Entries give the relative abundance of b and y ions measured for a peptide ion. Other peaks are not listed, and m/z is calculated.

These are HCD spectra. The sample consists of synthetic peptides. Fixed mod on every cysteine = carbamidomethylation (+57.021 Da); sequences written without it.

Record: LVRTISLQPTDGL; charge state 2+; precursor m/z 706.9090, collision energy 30
132.102	3	y1
189.123	5	y2
304.150	6	y3
369.261	4	b3
405.198	5	y4
456.287	2	b8²⁺
470.309	1	b4
502.251	75	y5
583.393	7	b5
630.309	3	y6
641.362	1	b12²⁺
670.425	6	b6
783.509	17	b7
911.567	100	b8
1109.668	5	b10
1200.658	1	y11
1224.695	2	b11
1281.716	2	b12

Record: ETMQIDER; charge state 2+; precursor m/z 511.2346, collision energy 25
175.119	10	y1
231.098	16	b2
304.162	26	y2
330.669	10	y5²⁺
396.189	33	y6²⁺
419.188	94	y3
446.713	6	y7²⁺
490.197	4	b4
532.273	100	y4
660.331	64	y5
791.372	48	y6
892.419	3	y7

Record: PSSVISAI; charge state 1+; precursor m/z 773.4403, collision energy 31
132.102	13	y1
185.092	37	b2
272.124	62	b3
290.171	25	y3
371.193	100	b4
484.277	93	b5
571.309	62	b6
642.346	58	b7

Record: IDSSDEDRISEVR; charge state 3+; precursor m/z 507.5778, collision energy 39
175.119	52	y1
229.118	17	b2
274.187	100	y2
380.227	43	y6²⁺
403.230	5	y3
437.741	22	y7²⁺
490.262	24	y4
502.262	35	y8²⁺
559.775	9	y9²⁺
603.346	15	y5
646.807	80	y11²⁺
673.807	1	b12²⁺
704.321	64	y12²⁺
1118.496	3	b10

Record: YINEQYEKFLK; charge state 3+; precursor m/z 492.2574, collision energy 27
147.113	7	y1
260.197	3	y2
277.155	9	b2
391.198	1	b3
407.265	3	y3
478.266	4	y7²⁺
535.360	3	y4
542.787	7	y8²⁺
599.809	100	y9²⁺
656.351	32	y10²⁺
664.403	4	y5
827.466	6	y6
955.525	5	y7
1084.567	1	y8

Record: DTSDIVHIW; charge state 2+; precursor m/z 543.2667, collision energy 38
205.097	36	y1
217.082	79	b2
304.114	8	b3
318.181	36	y2
334.200	2	y5²⁺
419.141	20	b4
455.240	100	y3
532.225	6	b5
554.309	29	y4
631.293	2	b6
667.393	15	y5
768.352	4	b7
782.420	13	y6
869.452	19	y7

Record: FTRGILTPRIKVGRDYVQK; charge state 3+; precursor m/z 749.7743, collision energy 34
147.113	100	y1
249.123	15	b2
275.171	46	y2
374.240	31	y3
405.224	38	b3
521.811	77	b9²⁺
537.303	31	y4
642.401	23	b11²⁺
729.931	46	y12²⁺
789.462	38	b7
836.996	31	y14²⁺
856.010	23	b15²⁺
893.539	31	y15²⁺
922.049	92	y16²⁺
1042.616	62	b9
1205.700	38	y10

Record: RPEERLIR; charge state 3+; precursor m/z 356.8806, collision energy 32
175.119	57	y1
254.161	43	b2
279.198	24	y4²⁺
288.203	38	y2
334.677	34	b5²⁺
343.719	82	y5²⁺
383.204	30	b3
391.219	7	b6²⁺
401.287	47	y3
447.761	7	b7²⁺
456.767	100	y7²⁺
512.246	25	b4

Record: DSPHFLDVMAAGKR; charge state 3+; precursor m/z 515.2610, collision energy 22
175.119	6	y1
203.066	21	b2
216.140	9	y4²⁺
251.658	26	y5²⁺
317.179	38	y6²⁺
360.235	35	y3
366.713	41	y7²⁺
406.682	6	b7²⁺
424.226	6	y8²⁺
431.272	59	y4
437.178	9	b4
456.217	24	b8²⁺
480.768	12	y9²⁺
502.310	100	y5
521.737	21	b9²⁺
554.303	35	y10²⁺
557.255	21	b10²⁺
584.246	6	b5
622.832	29	y11²⁺
633.350	32	y6
671.358	74	y12²⁺
697.330	6	b6
812.357	35	b7
911.426	47	b8
1042.466	12	b9
1113.503	3	b10